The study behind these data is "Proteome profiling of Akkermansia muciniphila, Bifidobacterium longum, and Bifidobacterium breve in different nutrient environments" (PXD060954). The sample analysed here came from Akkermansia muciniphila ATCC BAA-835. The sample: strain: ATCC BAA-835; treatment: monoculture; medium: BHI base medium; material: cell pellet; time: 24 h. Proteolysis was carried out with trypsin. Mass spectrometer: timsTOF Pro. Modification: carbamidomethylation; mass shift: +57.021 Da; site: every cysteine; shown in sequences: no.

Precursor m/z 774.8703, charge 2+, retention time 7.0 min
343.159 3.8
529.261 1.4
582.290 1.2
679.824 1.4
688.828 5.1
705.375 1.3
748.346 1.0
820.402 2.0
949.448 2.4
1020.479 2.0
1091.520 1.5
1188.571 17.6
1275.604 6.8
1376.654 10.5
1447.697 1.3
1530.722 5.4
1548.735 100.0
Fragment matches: b4-H2O at 343.16, b6 at 529.26, b7-H2O at 582.29, y13-H2O²⁺ at 679.82, y13²⁺ at 688.83, y6 at 705.38, y7 at 820.40, y8 at 949.45, y9 at 1020.48, y10 at 1091.52, y11 at 1188.57, y12 at 1275.60, y13 at 1376.65, y14 at 1447.70, precursor at 1548.74
Peptide: TATSPAAEDEKDVSK, probability 99%
Modified residues: none
Molecular formula: C63H105N17O28
Monoisotopic mass: 1547.7315 Da
Mass error: -3.5 ppm
Bond coverage: 9 of 14
Protein: Aminoglycoside phosphotransferase domain-containing protein (Amuc_0030, B2UL88)
Neutral mass: 1547.726 Da